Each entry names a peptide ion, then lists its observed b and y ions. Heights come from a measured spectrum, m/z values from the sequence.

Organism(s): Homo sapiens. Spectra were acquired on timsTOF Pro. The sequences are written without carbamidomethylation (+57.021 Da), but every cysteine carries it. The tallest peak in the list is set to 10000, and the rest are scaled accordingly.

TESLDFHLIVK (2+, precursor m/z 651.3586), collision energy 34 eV
231.098|6167 <b2>
246.181|2330 <y2>
318.130|4194 <b3>
359.265|7310 <y3>
431.214|2617 <b4>
472.349|5376 <y4>
546.241|3369 <b5>
609.408|3262 <y5>
693.309|932 <b6>
756.477|3799 <y6>
830.368|2079 <b7>
871.504|9712 <y7>
943.452|2581 <b8>
984.588|4336 <y8>
1056.536|1720 <b9>
1071.620|10000 <y9>
1155.604|2186 <b10>
1200.662|1971 <y10>

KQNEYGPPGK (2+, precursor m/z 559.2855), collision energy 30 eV
301.187|5674 <y3>
398.240|6416 <y4>
455.261|5371 <y5>
500.246|5596 <b4>
720.331|10000 <b6>
747.367|4180 <y7>
861.410|2612 <y8>
971.458|6719 <b9>
989.469|8506 <y9>

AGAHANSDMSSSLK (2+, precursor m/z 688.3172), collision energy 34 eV
652.333|10000 <y6>
724.301|5962 <b8>
767.360|9902 <y7>
854.392|5674 <y8>
855.341|8462 <b9>
968.435|7979 <y9>
1039.472|7310 <y10>
1116.438|7402 <b12>
1229.521|6826 <b13>

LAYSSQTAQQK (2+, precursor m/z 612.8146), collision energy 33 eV
403.230|9116 <y3>
474.267|9707 <y4>
575.315|8823 <y5>
650.314|5688 <b6>
703.373|5488 <y6>
790.405|8921 <y7>
877.437|8823 <y8>
1040.501|10000 <y9>

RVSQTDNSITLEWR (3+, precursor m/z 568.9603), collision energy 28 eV
344.175|10000 <b6++>
361.198|3601 <y2>
444.712|6685 <b8++>
471.267|7026 <b4>
490.241|5088 <y3>
551.778|7485 <b10++>
572.315|3315 <b5>
603.325|3657 <y4>
687.342|3257 <b6>
704.373|5601 <y5>
801.385|4915 <b7>
817.457|3086 <y6>
888.417|4744 <b8>
904.489|4514 <y7>
1001.501|5029 <b9>
1018.532|1943 <y8>
1234.606|2856 <y10>

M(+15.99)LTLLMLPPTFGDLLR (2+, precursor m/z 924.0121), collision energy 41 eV
261.127|6182 <b2>
362.174|7012 <b3>
475.258|2366 <b4>
573.336|2449 <y5>
588.343|2034 <b5>
719.383|2656 <b6>
720.404|2739 <y6>
832.467|2864 <b7>
918.504|3113 <y8>
1015.557|10000 <y9>
1128.641|2781 <y10>
1259.682|1577 <y11>
1446.737|2200 <b13>

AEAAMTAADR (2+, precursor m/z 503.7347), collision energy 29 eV
201.087|7798 <b2>
272.124|9829 <b3>
343.161|8135 <b4>
533.268|7373 <y5>
664.308|5000 <y6>
735.345|9067 <y7>
806.383|10000 <y8>
935.425|6187 <y9>

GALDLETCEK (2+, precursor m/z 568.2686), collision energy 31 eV
436.186|10000 <y3>
470.261|6372 <b5>
537.234|4514 <y4>
779.360|8584 <y6>
894.387|7344 <y7>
989.424|4248 <b9>
1007.471|4690 <y8>

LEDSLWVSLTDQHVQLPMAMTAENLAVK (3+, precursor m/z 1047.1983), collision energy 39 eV
358.161|10000 <b3>
445.193|5981 <b4>
558.277|9590 <b5>
638.325|6475 <y12++>
694.867|7871 <y13++>
744.356|6064 <b6>
744.425|3196 <y7>
843.425|7378 <b7>
876.960|7212 <y16++>
930.457|5244 <b8>
932.976|5493 <b16++>
976.513|7871 <y9>
1047.550|7622 <y10>
1105.569|7622 <y20++>
1144.589|6392 <b10>
1149.085|7871 <y21++>
1198.619|4180 <y22++>
1275.644|5083 <y12>
1291.659|3853 <y23++>
1388.728|4673 <y13>
1391.717|8936 <y25++>
1447.707|5737 <b26++>

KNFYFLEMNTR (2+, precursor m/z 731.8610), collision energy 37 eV
243.145|679 <b2>
276.167|5063 <y2>
390.210|6172 <y3>
521.250|7036 <y4>
553.277|4136 <b4>
650.293|5122 <y5>
700.345|3518 <b5>
763.377|6479 <y6>
813.429|7407 <b6>
910.445|10000 <y7>
942.472|4814 <b7>
1073.508|4260 <y8>
1073.512|7964 <b8>
1220.577|4321 <y9>
1334.620|5493 <y10>

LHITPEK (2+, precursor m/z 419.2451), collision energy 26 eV
251.150|6338 <b2>
276.155|10000 <y2>
364.234|6196 <b3>
373.208|4131 <y3>
465.282|4460 <b4>
474.256|6431 <y4>
562.335|3521 <b5>
587.340|9814 <y5>
691.377|3240 <b6>
724.399|4365 <y6>

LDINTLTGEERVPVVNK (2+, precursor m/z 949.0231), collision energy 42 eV
342.202|10000 <b3>
556.345|6094 <y5>
670.377|4556 <b6>
771.425|3965 <b7>
828.446|6685 <b8>
1126.621|4851 <y10>
1341.701|4023 <b12>